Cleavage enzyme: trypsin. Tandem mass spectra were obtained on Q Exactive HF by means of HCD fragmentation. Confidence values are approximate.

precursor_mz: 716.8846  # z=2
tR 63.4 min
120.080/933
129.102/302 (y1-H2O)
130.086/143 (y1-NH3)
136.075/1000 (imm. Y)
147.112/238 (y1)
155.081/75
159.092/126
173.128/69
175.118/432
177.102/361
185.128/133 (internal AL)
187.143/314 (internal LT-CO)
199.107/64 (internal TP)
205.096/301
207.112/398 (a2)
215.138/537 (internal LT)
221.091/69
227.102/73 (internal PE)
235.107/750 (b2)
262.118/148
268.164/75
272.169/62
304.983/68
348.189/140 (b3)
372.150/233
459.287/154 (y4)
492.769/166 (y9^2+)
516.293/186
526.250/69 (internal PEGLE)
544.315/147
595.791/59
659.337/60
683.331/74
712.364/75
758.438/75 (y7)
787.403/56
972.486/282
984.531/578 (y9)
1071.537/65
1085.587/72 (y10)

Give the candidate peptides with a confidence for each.
YALTPEGLELAQK (secure, 99%)